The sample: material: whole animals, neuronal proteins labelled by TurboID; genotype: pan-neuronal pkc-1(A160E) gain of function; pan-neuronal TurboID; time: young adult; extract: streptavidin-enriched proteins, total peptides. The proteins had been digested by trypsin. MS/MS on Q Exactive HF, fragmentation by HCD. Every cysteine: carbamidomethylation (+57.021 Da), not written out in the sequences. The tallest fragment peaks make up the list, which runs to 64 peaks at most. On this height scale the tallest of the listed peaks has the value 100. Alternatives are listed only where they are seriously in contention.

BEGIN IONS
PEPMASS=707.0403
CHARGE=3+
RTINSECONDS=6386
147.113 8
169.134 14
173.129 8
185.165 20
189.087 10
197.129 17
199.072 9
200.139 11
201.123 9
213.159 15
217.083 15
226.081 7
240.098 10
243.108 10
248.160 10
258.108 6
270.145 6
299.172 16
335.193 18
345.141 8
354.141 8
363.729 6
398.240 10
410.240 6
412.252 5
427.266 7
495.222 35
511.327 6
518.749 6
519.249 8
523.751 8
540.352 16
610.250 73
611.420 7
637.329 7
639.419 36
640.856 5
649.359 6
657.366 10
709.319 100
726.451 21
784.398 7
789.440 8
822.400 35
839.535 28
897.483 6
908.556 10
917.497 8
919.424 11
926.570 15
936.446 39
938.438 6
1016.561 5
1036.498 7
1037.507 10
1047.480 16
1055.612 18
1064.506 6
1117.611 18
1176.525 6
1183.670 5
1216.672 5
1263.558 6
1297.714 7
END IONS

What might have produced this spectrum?
* KLGQLVSLSEQNLVDCSTK, near certain

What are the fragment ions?
147.113 is y1, 173.129 is int(SL-CO), 185.165 is int(LV-CO), 189.087 is int(ST), 199.072 is int(SE-H2O), 201.123 is int(SL), 213.159 is int(LV), 217.083 is int(SE), 240.098 is int(EQ-H2O), 243.108 is int(QN), 248.160 is y2, 258.108 is int(EQ), 299.172 is int(LGQ), 335.193 is y3, 345.141 is int(SEQ), 363.729 is b7(2+), 398.240 is int(GQLV), 410.240 is b4-NH3, 412.252 is int(LGQL), 427.266 is b4, 495.222 is y4, 523.751 is y9-H2O(2+), 540.352 is b5, 610.250 is y5, 611.420 is a6, 639.419 is b6, 649.359 is b12(2+), 709.319 is y6, 726.451 is b7, 822.400 is y7, 839.535 is b8, 908.556 is b9-H2O, 919.424 is y8-NH3, 926.570 is b9, 936.446 is y8, 1047.480 is y9-NH3, 1055.612 is b10, 1064.506 is y9, 1176.525 is y10-NH3, 1183.670 is b11, 1263.558 is y11-NH3, 1297.714 is b12

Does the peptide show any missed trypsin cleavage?
Uncut after K1; total 1.